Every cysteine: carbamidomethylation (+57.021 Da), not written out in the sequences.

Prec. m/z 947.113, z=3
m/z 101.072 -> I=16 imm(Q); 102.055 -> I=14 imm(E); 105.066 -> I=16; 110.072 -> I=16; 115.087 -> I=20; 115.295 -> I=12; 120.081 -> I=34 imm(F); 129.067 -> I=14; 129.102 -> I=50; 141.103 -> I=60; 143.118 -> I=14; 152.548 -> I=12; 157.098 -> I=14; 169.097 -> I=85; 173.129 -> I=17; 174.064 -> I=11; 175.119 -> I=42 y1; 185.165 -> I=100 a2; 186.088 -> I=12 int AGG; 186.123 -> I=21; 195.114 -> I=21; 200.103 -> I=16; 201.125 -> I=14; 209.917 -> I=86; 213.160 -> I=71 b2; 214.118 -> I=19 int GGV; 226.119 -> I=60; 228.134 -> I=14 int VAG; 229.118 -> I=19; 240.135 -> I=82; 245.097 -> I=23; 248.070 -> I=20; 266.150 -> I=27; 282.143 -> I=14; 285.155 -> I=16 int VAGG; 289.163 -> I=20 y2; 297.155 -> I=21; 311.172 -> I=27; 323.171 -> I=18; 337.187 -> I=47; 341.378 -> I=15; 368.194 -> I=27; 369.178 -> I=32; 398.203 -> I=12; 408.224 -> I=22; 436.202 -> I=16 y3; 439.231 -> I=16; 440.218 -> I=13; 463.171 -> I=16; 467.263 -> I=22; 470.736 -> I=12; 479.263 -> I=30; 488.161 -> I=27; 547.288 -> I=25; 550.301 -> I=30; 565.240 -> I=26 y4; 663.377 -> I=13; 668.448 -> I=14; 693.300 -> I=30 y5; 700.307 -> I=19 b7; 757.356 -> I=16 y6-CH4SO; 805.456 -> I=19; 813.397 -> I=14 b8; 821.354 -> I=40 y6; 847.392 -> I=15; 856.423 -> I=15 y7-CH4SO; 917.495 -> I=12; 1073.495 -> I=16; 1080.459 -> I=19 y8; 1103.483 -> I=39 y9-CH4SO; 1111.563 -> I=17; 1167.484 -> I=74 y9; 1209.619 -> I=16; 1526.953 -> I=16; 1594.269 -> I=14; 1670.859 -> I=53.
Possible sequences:
1) VIADEGDIFVAGGVESISCVQQEM(ox)NR [90%]
Chemical formula: C118H191N33O44S2; Theoretical neutral mass: 2838.3164 Da; Bond coverage: 11 of 25; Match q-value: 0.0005; From protein: Acetyl-CoA C-acyltransferase (H16_A1528, Q0KBG1); Protein positions: 104-129; Protein's organism: Cupriavidus necator; Order not shown by the fragments: V1-I2, A3-D7, F9-I17, C19-V20

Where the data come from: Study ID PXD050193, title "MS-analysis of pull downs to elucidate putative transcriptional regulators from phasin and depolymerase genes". Species of origin: Cupriavidus necator H16. The sample: strain: Re2058/pCB113 (derived from H16); material: promoter pull-down eluate from crude protein extract; medium: mineral salts medium with canola oil and urea; treatment: promoter DNA pull-down. The peptides come from proteins digested with trypsin. Measurements were performed with Q Exactive HF as the instrument. Fragment m/z values are singly charged equivalents where a charge could be assigned, and as recorded otherwise.